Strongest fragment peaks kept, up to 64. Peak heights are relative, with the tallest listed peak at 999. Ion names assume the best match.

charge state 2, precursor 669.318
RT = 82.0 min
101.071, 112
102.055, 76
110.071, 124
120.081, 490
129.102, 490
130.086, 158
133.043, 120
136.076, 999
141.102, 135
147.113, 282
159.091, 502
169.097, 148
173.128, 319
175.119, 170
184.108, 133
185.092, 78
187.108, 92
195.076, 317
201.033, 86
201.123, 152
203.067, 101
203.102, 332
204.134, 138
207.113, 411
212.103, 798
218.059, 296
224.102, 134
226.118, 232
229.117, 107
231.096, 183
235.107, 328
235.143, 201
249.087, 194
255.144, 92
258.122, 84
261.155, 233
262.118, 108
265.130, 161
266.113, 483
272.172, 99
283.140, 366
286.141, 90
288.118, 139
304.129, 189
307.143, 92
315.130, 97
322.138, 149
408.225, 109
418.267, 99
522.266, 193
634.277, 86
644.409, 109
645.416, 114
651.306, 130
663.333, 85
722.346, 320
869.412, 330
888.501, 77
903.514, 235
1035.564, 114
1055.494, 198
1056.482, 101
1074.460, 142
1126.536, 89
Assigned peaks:
ion	m/z
y1 +K	147.113
y2 +N	261.155
y3 +F	408.225
y4 +N	522.266
y5 +E	651.306
y6 +A	722.346
y7 +F	869.412
y8 +W	1055.494
y9 +A	1126.536
b2 +NP	212.103
b3 +A	283.140
y1-H2O	129.102
y1-NH3	130.086
y5-NH3	634.277
b2-NH3	195.076
b3-H2O	265.130
b3-NH3	266.113
a2	184.108
a3	255.144
internal-PA-CO	141.102
internal-PA	169.097
internal-AW	258.122
internal-NF	262.118
internal-AEN	315.130
immonium E	102.055
immonium F	120.081
immonium W	159.091
Peptide call: NPAWFAENFNK - firm, 99%
Calculated monoisotopic mass: 1336.6200 Da
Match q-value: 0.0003
Order taken from the database: N1-P2

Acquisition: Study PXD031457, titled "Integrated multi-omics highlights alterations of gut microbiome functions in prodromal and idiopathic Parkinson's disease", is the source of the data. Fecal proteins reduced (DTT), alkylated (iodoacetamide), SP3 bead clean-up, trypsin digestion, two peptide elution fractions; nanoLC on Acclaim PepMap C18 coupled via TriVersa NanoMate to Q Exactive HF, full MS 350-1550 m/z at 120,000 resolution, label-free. Sample conditions: organism: human gut metagenome; material: feces. Protein digestion was performed with trypsin. Recorded on Q Exactive HF.